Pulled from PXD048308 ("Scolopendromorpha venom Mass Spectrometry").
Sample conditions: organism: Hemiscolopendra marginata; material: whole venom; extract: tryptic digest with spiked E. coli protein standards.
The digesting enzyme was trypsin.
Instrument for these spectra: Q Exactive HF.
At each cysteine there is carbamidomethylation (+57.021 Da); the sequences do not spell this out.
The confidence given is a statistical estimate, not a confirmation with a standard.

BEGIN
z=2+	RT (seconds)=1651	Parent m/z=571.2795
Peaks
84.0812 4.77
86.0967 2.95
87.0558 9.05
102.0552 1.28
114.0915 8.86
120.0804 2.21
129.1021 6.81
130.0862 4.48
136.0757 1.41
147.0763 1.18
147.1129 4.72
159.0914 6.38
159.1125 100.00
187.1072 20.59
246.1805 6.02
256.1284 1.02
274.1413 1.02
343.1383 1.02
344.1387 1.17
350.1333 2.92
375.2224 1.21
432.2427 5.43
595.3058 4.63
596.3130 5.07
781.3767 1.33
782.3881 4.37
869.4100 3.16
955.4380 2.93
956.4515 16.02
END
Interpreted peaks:
147.1129: y1 +K
246.1805: y2 +V
375.2224: y3 +E
432.2427: y4 +G
595.3058: y5 +Y
781.3767: y6 +W
955.4380: y8 +SS
187.1072: b2 +SV
274.1413: b3 +S
129.1021: y1-18
130.0862: y1-17
256.1284: b3-18
159.1125: a2
350.1333: internal YGE
84.0812: Imm-K-17
102.0552: Imm-E
136.0757: Imm-Y
159.0914: Imm-W
Best candidate: SVSSWYGEVK
How sure: 0.99
Modified residues: none
Molecular formula: C52H76N12O17
Monoisotopic mass: 1140.5451 Da
Precursor error: -0.6 ppm
Bond coverage: 8 of 9
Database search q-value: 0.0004
From protein: Cysteine-rich venom protein (A0A646QI21)